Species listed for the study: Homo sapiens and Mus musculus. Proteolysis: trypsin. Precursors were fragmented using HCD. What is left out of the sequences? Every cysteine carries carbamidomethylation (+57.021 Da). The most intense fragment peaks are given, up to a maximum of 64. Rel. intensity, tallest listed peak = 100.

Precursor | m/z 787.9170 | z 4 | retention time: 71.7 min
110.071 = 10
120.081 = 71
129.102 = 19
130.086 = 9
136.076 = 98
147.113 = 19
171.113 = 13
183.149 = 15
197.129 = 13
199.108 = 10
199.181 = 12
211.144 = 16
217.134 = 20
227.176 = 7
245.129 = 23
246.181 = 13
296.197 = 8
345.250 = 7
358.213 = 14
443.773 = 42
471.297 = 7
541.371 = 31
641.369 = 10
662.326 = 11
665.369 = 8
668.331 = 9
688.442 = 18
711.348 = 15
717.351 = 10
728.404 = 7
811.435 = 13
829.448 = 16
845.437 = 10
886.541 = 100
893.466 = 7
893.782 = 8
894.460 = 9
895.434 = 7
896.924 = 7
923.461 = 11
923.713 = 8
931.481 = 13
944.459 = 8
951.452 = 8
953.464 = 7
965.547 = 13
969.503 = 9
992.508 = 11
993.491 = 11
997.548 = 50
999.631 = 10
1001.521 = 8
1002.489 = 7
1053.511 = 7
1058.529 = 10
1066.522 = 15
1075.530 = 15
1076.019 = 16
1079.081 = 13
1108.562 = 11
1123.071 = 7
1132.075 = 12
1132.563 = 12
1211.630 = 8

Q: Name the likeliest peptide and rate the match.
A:
1. FPLIEQTYYPNHREM(+15.99)LTLPTFPVVVK 0.99

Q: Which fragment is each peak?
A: y8+ 886.541, Imm-Y 136.076, Imm-F 120.081, y17++ 997.548, y8++ 443.773, y5+ 541.371, b2+ 245.129, a2+ 217.134, y1-H2O+ 129.102, y1+ 147.113, y6+ 688.442, PL internal 211.144, b7+ 829.448, PL-CO internal 183.149, b17-H2O++ 1066.522, b17++ 1075.530, b3+ 358.213, b7-H2O+ 811.435, PV internal 197.129, y18++ 1079.081, y2+ 246.181, y17-CH4SO++ 965.547, PT-CO internal 171.113, b18++ 1132.075, LI-CO internal 199.181, b8+ 992.508, PT internal 199.108, b17+++ 717.351, Imm-H 110.071, y9+ 999.631, PTFPVV internal 641.369, y1-NH3+ 130.086, PVV internal 296.197, b25+++ 1001.521, y17+++ 665.369, b6+ 728.404, LI internal 227.176, y3+ 345.250, b4+ 471.297, y22+++ 893.466, b18-H2O++ 1123.071

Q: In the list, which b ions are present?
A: b2, b3, b4, b6, b7, b8, b17, b18 and b25.

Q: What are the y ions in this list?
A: y1, y2, y3, y5, y6, y8, y9, y17, y18 and y22.

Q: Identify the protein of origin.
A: Synapsin-2 (Syn2, Q64332, Mus musculus), residues 245 to 270.

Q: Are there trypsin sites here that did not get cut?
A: The sequence shows 1: after R13.